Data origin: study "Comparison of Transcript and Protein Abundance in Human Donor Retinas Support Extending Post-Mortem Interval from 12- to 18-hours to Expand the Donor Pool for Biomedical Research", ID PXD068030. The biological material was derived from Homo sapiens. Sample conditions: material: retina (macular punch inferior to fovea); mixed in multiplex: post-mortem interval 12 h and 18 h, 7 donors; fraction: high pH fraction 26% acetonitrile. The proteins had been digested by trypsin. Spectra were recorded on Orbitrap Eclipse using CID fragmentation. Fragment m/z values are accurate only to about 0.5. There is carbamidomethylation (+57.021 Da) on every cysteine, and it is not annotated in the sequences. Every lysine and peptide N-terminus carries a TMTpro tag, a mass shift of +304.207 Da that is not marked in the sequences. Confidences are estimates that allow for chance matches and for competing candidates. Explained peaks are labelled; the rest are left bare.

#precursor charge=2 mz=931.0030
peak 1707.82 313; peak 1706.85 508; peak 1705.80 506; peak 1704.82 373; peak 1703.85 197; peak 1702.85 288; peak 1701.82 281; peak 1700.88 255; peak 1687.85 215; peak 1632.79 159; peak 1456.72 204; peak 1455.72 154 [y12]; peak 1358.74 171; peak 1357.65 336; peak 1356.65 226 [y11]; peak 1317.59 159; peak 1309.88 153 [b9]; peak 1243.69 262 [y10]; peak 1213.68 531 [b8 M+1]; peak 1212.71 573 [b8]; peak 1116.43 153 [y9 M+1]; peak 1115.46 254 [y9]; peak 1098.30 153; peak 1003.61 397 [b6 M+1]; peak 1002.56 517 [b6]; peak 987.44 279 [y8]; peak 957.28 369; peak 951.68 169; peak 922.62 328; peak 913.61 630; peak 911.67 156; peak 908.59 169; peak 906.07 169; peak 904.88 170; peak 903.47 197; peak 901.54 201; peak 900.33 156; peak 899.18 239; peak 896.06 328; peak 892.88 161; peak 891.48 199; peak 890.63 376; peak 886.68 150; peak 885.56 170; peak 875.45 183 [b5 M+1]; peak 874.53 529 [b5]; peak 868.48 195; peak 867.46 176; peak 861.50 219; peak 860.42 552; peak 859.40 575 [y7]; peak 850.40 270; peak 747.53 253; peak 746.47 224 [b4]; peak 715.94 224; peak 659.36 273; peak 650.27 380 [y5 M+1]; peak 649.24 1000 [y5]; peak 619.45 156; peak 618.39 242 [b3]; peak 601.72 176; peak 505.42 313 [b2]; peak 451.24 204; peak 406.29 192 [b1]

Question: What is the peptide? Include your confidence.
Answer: TVLQQQPIPMMDR
Estimated confidence: very strong, 99%

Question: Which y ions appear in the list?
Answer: y5, y7, y8, y9, y10, y11 and y12.

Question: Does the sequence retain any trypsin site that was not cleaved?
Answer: No, none.

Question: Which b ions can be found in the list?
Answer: b1, b2, b3, b4, b5, b6, b8 and b9.

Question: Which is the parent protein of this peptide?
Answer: Cone cGMP-specific 3',5'-cyclic phosphodiesterase subunit alpha' (PDE6C, P51160), residues 754 to 766.